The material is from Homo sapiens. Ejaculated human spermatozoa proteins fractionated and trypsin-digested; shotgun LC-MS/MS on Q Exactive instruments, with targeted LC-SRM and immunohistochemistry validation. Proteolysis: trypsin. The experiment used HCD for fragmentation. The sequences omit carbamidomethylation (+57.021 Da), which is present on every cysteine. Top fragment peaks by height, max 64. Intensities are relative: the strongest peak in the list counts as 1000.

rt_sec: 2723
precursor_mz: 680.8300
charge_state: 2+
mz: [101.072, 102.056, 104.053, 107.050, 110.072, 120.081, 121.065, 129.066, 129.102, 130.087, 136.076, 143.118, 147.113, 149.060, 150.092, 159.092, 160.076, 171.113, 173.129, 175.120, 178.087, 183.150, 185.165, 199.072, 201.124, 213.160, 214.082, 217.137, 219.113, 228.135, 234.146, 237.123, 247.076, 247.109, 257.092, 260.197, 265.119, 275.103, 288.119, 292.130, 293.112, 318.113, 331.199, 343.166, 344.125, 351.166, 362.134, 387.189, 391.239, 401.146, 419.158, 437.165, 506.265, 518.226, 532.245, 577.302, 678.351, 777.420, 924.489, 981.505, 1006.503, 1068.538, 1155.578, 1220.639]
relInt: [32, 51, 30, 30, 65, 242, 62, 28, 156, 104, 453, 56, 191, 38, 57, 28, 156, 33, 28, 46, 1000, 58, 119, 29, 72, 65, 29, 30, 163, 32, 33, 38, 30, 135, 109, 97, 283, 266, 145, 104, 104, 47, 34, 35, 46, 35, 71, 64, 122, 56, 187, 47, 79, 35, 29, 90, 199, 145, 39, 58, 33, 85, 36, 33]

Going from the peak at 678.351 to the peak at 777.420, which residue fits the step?
Difference 99.069, in line with valine (V) (residue mass 99.068).

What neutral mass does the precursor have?
M = (m/z − 1.00728) × 2 = 1359.645 Da.

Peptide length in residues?
12 amino acid residues.

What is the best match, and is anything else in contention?
[Acetyl]-YSSGFVTADMIK [99%]

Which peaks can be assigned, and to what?
* 178.087 = a1
* 136.076 = imm(Y)
* 265.119 = a2
* 275.103 = b2-H2O
* 120.081 = imm(F)
* 678.351 = y6
* 147.113 = y1
* 419.158 = b4-H2O
* 129.102 = y1-H2O
* 288.119 = TAD internal
* 777.420 = y7
* 391.239 = y3
* 130.087 = y1-NH3
* 292.130 = SGF internal
* 293.112 = b2
* 260.197 = y2
* 577.302 = y5
* 1068.538 = y10
* 506.265 = y4
* 201.124 = VT internal
* 362.134 = b3-H2O
* 387.189 = VTAD internal
* 981.505 = y9
* 318.113 = ADM internal
* 437.165 = b4
* 924.489 = y8
* 1155.578 = y11
* 104.053 = imm(M)
* 247.076 = DM internal
* 173.129 = VT-CO internal

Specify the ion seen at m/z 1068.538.
That peak, m/z 1068.538, is y10: the last 10 residues (SGFVTADMIK), charge 1+.

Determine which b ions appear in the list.
b2 and b4.